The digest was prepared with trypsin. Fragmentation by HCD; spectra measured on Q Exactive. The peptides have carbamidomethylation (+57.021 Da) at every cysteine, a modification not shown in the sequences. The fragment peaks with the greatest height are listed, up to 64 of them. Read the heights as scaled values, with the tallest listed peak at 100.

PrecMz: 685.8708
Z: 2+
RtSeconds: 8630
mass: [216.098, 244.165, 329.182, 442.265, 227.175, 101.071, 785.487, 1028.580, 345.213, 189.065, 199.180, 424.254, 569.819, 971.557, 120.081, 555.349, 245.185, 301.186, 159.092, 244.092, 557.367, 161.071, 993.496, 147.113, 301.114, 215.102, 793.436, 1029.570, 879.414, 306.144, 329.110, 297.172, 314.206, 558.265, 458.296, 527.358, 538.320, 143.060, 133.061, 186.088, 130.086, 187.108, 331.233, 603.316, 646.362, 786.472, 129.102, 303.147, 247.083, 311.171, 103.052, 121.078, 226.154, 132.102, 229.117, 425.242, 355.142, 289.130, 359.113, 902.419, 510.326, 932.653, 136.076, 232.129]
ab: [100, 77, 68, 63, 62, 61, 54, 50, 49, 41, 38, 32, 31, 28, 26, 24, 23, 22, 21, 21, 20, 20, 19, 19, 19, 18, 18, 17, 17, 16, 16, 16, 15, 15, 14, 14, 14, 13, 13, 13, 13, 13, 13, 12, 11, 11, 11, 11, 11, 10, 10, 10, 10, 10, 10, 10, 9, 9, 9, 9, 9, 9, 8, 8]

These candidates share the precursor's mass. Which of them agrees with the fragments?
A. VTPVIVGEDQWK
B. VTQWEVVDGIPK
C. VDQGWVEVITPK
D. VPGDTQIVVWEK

Answer: C

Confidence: 0.99
Peak identities: {"y(2)": 244.17, "Q immonium": 101.07, "y(7)": 785.49, "y(9)": 1028.58, "y(3)": 345.21, "y(10)-H2O++": 569.82, "y(8)": 971.56, "W immonium": 159.09, "y(5)": 557.37, "y(1)": 147.11, "int DQG": 301.11, "b(2)": 215.10, "int VIT": 314.21, "y(4)": 458.30, "y(1)-NH3": 130.09, "a(2)": 187.11, "y(1)-H2O": 129.10, "y(2)-H2O": 226.15}